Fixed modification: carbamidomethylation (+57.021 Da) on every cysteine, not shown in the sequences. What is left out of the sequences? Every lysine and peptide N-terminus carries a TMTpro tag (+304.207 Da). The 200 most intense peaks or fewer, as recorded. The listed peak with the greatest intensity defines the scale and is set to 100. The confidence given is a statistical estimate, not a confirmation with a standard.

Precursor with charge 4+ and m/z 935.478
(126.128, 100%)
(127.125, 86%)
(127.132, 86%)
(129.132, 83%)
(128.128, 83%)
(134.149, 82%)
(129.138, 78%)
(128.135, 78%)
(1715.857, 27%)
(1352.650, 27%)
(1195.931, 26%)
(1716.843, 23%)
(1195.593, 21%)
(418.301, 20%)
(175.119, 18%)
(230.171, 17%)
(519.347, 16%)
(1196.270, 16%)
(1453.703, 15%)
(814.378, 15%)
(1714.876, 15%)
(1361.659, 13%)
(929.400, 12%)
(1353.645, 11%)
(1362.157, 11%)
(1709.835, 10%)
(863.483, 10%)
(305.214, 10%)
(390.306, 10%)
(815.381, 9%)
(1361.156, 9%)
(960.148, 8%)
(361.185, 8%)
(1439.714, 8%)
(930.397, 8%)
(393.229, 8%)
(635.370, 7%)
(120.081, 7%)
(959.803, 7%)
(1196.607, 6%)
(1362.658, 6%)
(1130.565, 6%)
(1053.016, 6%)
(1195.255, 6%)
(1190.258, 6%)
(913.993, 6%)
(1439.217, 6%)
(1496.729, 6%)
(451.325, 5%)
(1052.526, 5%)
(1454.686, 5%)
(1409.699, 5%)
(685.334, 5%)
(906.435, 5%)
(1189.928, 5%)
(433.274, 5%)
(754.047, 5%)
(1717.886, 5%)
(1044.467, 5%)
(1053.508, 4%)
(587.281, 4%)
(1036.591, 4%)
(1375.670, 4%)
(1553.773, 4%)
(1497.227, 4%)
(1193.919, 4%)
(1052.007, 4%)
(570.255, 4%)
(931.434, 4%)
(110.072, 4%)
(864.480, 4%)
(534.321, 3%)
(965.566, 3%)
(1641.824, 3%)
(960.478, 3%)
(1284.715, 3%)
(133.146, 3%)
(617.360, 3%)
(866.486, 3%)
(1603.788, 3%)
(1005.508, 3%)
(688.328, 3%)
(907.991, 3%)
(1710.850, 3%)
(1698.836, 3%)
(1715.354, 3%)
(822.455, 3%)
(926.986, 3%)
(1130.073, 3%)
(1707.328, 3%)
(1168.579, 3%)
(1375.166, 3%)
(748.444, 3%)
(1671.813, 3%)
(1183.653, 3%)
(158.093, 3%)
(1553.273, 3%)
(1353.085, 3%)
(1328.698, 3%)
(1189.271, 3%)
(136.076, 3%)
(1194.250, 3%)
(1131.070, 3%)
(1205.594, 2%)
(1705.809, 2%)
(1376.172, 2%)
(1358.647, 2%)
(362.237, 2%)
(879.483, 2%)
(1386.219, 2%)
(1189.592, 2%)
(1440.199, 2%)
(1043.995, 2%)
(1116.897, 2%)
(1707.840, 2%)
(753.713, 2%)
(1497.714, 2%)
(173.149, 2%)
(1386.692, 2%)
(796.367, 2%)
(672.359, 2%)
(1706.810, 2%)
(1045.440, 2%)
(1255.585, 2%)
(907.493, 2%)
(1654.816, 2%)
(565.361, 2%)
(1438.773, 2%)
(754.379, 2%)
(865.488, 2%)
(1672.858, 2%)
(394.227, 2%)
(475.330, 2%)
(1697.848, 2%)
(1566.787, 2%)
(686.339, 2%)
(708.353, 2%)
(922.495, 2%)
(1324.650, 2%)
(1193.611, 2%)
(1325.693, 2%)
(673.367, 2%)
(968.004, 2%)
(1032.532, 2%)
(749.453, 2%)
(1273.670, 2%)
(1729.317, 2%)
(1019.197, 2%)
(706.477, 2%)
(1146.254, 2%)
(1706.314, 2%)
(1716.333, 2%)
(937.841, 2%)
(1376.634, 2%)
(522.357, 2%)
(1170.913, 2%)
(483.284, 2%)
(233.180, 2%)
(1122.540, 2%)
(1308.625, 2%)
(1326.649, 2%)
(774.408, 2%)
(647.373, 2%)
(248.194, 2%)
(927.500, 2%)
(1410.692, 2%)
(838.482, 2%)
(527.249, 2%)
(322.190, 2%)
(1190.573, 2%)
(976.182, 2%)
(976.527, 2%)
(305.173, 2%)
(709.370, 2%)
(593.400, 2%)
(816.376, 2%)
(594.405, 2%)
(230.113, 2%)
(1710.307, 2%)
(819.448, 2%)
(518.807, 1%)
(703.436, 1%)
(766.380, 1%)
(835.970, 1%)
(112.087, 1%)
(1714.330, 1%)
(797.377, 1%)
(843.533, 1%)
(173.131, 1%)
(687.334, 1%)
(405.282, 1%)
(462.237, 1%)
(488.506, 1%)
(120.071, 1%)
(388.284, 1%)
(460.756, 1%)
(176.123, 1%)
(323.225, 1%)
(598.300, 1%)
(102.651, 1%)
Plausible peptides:
* GATTIDGAGFGIDRPAELSKEDDEYEAFR: good
PTMs: only the fixed ones
Backbone bonds with an ion: 14 of 28
From protein: SURP and G-patch domain-containing protein 1 (Sugp1, Q8CH02)
Order taken from the database: G7-D13, P15-D22, Y25-E26
Assignments:
- 112.087: immonium R-NH3
- 120.081: immonium F
- 126.128: tag reporter
- 127.125: tag reporter
- 127.132: tag reporter
- 128.128: tag reporter
- 128.135: tag reporter
- 129.132: tag reporter
- 129.138: tag reporter
- 133.146: tag reporter
- 134.149: tag reporter
- 136.076: immonium Y
- 158.093: y1-NH3
- 175.119: y1
- 176.123: y1 13C
- 305.214: whole tag
- 322.190: y2
- 362.237: b1
- 393.229: y3
- 405.282: a2
- 433.274: b2
- 534.321: b3
- 617.360: b4-H2O
- 635.370: b4
- 685.334: y5
- 686.339: y5 13C
- 748.444: b5
- 749.453: b5 13C
- 753.713: y16+++
- 754.047: y16+++ 13C
- 754.379: y16+++ 13C2
- 796.367: y6-H2O
- 797.377: y6-H2O 13C
- 814.378: y6
- 815.381: y6 13C
- 863.483: b6
- 864.480: b6 13C
- 865.488: b6 13C2
- 929.400: y7
- 930.397: y7 13C
- 1052.007: y15++
- 1130.073: y16++
- 1130.565: y16++ 13C
- 1131.070: y16++ 13C2
Likely interfering peptide: ITPSYVAFTPEGER/2 at m/z 936.00, with y3 361.185, b2 519.347, y5 587.281, y6 688.328, b4 703.436, y8 906.435, b6 965.566, y9 1005.508, b9 1284.715, y12 1352.650, y13 1453.703

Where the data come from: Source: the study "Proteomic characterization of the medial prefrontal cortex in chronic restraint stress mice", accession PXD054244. The sample comes from Mus musculus. Sample conditions: material: medial prefrontal cortex. The sample was digested using trypsin. The instrument used was Orbitrap Fusion Lumos.